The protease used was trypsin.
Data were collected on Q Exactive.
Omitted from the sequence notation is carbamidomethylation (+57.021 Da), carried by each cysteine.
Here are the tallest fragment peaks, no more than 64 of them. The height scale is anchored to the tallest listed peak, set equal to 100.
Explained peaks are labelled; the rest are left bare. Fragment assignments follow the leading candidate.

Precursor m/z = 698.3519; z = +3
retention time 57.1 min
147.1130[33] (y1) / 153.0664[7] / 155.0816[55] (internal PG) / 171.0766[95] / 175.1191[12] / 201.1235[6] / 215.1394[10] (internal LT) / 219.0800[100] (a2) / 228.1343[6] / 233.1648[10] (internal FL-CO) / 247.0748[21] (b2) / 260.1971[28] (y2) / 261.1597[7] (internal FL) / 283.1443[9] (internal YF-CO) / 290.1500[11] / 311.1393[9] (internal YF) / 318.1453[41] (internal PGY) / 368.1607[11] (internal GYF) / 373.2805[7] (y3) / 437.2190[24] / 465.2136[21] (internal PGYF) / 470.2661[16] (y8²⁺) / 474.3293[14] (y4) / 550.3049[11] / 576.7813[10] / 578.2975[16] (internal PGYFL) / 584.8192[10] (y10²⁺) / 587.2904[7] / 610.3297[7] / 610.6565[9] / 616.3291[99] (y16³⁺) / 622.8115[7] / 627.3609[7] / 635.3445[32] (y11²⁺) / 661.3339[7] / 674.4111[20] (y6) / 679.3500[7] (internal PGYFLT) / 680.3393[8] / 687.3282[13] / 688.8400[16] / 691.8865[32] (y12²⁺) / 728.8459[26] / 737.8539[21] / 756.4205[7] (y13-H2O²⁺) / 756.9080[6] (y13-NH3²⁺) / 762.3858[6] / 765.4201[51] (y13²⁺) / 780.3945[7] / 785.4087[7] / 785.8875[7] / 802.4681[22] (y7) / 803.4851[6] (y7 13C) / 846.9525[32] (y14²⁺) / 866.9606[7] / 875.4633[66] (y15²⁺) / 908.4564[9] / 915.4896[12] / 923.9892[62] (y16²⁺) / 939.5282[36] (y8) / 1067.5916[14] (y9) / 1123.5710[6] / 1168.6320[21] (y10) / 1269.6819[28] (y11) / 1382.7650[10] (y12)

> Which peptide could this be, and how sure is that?
DMPGYFLTTQHQAETLLK
Reliability: 0.99